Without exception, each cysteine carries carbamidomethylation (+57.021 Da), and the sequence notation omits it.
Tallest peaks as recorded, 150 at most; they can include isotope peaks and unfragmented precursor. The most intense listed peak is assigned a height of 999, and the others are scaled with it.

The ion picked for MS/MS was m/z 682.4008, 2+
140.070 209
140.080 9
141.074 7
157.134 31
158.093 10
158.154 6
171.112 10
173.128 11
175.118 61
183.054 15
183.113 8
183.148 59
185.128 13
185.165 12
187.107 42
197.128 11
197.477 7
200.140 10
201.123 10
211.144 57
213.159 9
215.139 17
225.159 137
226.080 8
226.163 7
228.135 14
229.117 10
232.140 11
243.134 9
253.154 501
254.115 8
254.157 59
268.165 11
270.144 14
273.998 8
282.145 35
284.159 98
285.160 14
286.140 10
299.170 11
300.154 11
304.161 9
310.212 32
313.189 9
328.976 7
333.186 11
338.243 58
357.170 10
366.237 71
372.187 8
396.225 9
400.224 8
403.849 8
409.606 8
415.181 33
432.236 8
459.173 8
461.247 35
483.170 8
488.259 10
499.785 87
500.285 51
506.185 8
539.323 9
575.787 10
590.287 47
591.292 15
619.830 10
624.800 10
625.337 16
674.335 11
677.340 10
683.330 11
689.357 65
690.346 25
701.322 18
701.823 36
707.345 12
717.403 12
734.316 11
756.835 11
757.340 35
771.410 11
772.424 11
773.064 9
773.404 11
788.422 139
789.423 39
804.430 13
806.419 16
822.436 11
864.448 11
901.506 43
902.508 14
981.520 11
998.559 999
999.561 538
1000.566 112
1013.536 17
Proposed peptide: [+42.0106]-PLIPIVVEQTGR - firm, 99%
Mods: acetylation on the N-terminus
Theoretical neutral mass: 1362.7871 Da
Mass error: -0.0 ppm
Share of listed intensity explained: 79%
Backbone bonds with an ion: 11 of 11
Source protein: ATP-dependent Clp protease proteolytic subunit, mitochondrial (CLPP, Q16740)
Location: 57-68
Observed mass: 1362.787 Da
Peak annotations: y9+ = 998.559 | y9+ 13C = 999.561 | b2+ = 253.154 | b1+ = 140.070 | y7+ = 788.422 | a2+ = 225.159 | y9+ 13C2 = 1000.566 | y9++ = 499.785 | b3+ = 366.237 | y6+ = 689.357 | y1+ = 175.118 | internal IP-CO = 183.148 | b2+ 13C = 254.157 | a3+ = 338.243 | internal IP = 211.144 | y9++ 13C = 500.285 | y5+ = 590.287 | y8+ = 901.506 | y7+ 13C = 789.423 | y4+ = 461.247 | internal PIV = 310.212 | y5+ 13C = 591.292 | y8+ 13C = 902.508 | internal IV-CO = 185.165 | y3+ = 333.186 | y2+ = 232.140 | internal VE = 229.117 | internal VE-CO = 201.123 | y1-NH3+ = 158.093 | internal IV = 213.159 | a2+ 13C = 226.163 | b1+ 13C = 141.074

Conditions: The sample was prepared from Homo sapiens. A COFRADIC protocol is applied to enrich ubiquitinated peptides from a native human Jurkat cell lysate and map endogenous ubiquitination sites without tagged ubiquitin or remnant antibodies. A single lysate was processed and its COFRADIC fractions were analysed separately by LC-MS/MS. Precursor fragmentation: HCD.